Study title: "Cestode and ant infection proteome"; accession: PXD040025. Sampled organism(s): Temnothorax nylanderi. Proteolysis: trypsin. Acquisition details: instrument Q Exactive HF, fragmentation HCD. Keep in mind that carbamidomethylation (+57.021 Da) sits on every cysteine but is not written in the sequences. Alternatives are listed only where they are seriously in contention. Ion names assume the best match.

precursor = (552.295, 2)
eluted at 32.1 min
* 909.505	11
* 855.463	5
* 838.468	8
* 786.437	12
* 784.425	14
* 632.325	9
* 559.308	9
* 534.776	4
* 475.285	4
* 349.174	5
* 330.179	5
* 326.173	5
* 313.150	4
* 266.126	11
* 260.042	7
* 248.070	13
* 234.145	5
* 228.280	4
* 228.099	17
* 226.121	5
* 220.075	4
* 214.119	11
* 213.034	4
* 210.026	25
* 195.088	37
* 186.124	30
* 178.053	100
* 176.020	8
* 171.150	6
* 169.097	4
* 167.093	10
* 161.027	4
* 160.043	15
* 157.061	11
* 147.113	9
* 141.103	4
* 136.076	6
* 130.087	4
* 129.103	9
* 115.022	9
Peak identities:
y_1	147.113
y_4	475.285
y_7	838.468
y_8	909.505
b_2	195.088
b_3	266.126
y_1-H2O	129.103
y_1-NH3	130.087
a_2	167.093
Imm-Y	136.076
Shortlist:
1. GHAYSITQVK | 90%
Modifications: none; Formula: C49H78N14O15; Monoisotopic mass: 1102.5771 Da; Share of listed intensity explained: 23%; Cleavages seen: 4 of 9; Stretches of unproven order: G1-H2, Y4-I6, T7-V9